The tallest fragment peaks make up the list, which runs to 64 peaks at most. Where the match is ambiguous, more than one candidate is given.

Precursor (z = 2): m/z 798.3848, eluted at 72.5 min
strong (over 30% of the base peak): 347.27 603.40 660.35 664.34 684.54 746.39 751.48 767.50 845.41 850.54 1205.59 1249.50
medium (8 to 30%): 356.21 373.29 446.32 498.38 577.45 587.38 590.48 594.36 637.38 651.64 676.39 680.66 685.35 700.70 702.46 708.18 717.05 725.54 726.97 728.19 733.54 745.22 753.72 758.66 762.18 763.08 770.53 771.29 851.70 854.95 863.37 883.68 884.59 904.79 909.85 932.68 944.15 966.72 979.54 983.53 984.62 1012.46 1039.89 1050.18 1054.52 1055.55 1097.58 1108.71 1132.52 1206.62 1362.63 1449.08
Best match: T(+27.99)FNPEEVSSMVLSK, probability 45%; or (+27.99)-TFNPEEVSSMVLSK, probability 40%
Marked peaks, assuming the first:
347.27,y3
446.32,y4
577.45,y5
664.34,y6
751.48,y7
850.54,y8
979.54,y9
1108.71,y10
1205.59,y11
603.40,y11 2+
660.35,y12 2+
746.39,b6
845.41,b7
1249.50,b11
1362.63,b12
373.29,b3-H2O
1132.52,b10-H2O
851.70,y8 iso1
1206.62,y11 iso1

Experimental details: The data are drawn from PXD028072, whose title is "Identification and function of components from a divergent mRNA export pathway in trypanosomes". The specimen is from Trypanosoma cruzi Dm28c. The study looks for protein interactors of the mRNA export factors TcSub2 and TceIF4AIII in Trypanosoma cruzi, to find new parts of the trypanosome mRNA maturation and export machinery. Each bait purification is paired with a wild-type control purification. Sample details: strain: Dm28c; genotype: wild type. The digestion used trypsin. MS/MS acquired on LTQ Orbitrap XL ETD. Fragments were measured at unit resolution, so match them within 0.5 m/z.